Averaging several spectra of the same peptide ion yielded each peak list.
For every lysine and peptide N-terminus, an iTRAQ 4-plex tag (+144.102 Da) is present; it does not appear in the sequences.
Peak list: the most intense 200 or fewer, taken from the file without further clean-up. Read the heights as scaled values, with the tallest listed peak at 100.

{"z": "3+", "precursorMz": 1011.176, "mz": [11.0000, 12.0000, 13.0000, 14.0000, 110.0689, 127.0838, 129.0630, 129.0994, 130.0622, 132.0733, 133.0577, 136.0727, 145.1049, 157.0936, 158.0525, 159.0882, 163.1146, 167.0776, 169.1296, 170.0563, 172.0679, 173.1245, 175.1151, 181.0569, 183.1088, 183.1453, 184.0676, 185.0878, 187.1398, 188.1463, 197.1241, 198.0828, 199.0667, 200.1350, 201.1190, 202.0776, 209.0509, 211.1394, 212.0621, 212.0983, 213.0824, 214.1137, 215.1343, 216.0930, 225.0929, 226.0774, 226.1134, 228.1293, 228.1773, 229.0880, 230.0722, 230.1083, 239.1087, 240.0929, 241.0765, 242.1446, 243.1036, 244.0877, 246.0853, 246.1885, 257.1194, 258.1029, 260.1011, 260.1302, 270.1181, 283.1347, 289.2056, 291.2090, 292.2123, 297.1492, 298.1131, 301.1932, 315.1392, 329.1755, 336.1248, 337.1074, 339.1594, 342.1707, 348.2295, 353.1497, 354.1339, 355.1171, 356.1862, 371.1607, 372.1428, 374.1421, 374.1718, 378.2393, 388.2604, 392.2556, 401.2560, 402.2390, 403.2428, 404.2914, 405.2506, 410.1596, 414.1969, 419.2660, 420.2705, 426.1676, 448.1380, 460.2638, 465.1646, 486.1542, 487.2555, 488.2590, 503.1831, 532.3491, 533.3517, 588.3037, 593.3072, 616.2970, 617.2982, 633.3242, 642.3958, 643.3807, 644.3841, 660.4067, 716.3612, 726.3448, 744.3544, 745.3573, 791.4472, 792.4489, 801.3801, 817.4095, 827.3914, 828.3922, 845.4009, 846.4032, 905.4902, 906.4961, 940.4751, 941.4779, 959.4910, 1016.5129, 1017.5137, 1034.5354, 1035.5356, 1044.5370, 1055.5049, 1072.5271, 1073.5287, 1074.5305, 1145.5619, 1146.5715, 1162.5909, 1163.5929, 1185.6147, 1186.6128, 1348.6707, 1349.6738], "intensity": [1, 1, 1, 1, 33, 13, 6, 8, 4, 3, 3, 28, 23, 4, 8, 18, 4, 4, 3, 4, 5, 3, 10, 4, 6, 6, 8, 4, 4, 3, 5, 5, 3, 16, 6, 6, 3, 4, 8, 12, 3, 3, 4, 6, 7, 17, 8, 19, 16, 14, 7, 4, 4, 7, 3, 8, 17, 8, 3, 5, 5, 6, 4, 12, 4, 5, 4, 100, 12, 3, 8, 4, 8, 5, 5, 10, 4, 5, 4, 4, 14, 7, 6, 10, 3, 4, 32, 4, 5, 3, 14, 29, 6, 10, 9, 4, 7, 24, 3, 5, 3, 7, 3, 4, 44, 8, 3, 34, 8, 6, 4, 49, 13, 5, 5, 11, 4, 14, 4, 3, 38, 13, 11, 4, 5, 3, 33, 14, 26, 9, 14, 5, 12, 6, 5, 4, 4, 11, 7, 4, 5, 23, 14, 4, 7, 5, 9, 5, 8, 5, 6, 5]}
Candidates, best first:
- DNIEQTLNIQNQQWQENMQLQK (confidence 0.99)
Modifications: only the fixed ones
Chemical formula: C123[13C]6H207N37[15N]2O43S
Theoretical neutral mass: 3030.5073 Da
Fragment assignments:
- cleaved tag, 145.1049
- imm(W), 159.0882
- internal TL-28, 187.1398
- internal TL-18, 197.1241
- internal NI-28, 200.1350
- internal QT-18, 212.0983
- internal TL, 215.1343
- internal EN-28, 216.0930
- internal EN-18, 226.0774
- internal NI, 228.1293
- internal QT, 230.1083
- internal EQ-18, 240.0929
- internal IQ, 242.1446
- internal QN, 243.1036
- internal EN, 244.0877
- internal NM, 246.0853
- internal QQ, 257.1194
- internal EQ, 258.1029
- internal MQ, 260.1011
- b1, 260.1302
- y1, 291.2090
- y1+i, 292.2123
- internal QW, 315.1392
- internal TLN, 329.1755
- internal QEN-18, 354.1339
- internal NIQ, 356.1862
- internal QNQ, 371.1607
- internal QEN, 372.1428
- internal NMQ, 374.1421
- b2, 374.1718
- y2-18, 401.2560
- y2-17, 402.2390
- y2-17+i, 403.2428
- y2, 419.2660
- y2+i, 420.2705
- b3, 487.2555
- b3+i, 488.2590
- internal QENM, 503.1831
- y3, 532.3491
- y3+i, 533.3517
- a4, 588.3037
- b4, 616.2970
- b4+i, 617.2982
- y4-18, 642.3958
- y4-17, 643.3807
- y4-17+i, 644.3841
- y4, 660.4067
- a5, 716.3612
- b5-18, 726.3448
- b5, 744.3544
- b5+i, 745.3573
- y5, 791.4472
- y5+i, 792.4489
- a6, 817.4095
- b6-18, 827.3914
- b6-18+i, 828.3922
- b6, 845.4009
- b6+i, 846.4032
- y6, 905.4902
- y6+i, 906.4961
- b7-18, 940.4751
- b7-18+i, 941.4779
- y7-18, 1016.5129
- y7-18+i, 1017.5137
- y7, 1034.5354
- y7+i, 1035.5356
- a8, 1044.5370
- b8-17, 1055.5049
- b8, 1072.5271
- b8+i, 1073.5287
- b8+2i, 1074.5305
- y8-17, 1145.5619
- y8-17+i, 1146.5715
- y8, 1162.5909
- y8+i, 1163.5929
- b9, 1185.6147
- b9+i, 1186.6128
- y9, 1348.6707
- y9+i, 1349.6738

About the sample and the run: In terms of species, the sample is from Plasmodium falciparum. Fragmentation technique: HCD.